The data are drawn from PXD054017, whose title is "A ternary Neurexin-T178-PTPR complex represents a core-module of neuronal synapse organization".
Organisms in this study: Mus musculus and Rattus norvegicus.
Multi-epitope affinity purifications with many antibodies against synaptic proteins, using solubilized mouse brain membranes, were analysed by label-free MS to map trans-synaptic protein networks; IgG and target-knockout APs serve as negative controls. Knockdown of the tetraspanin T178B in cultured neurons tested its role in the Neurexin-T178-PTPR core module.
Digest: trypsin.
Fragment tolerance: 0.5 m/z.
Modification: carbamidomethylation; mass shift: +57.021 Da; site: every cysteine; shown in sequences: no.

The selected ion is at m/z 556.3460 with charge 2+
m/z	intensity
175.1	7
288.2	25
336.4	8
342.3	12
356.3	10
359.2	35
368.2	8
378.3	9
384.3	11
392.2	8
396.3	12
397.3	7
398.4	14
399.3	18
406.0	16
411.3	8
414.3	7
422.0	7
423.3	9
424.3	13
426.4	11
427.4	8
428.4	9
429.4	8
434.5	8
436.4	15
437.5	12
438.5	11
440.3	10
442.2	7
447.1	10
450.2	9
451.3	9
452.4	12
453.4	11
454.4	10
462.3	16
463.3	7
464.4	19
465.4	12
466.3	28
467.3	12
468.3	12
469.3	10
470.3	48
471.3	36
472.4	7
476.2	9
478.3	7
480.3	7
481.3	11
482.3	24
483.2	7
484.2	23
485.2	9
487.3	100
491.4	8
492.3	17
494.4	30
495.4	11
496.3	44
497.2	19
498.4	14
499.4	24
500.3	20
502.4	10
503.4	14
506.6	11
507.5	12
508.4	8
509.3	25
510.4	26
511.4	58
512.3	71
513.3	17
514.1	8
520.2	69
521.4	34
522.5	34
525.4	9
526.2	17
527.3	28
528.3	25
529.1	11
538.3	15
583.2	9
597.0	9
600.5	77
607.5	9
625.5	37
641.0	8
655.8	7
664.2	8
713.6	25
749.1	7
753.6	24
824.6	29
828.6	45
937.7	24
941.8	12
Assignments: 175.1 is y1, 288.2 is y2, 359.2 is y3, 487.3 is y4, 600.5 is y5, 713.6 is y6, 828.6 is y7, 941.8 is y8, 399.3 is b4, 512.3 is b5, 625.5 is b6, 753.6 is b7, 824.6 is b8, 342.3 is y3-17, 470.3 is y4-17, 494.4 is b5-18, 495.4 is b5-18 M+1, 513.3 is b5 M+1
Rank 1: GLLDLIQALR
Probability correct: 99%
Other candidates: none
Modified residues: none | Elemental formula: C50H90N14O14 | Monoisotopic mass: 1110.6761 Da | Backbone bonds with an ion: 8 of 9 | Neutral mass: 1110.677 Da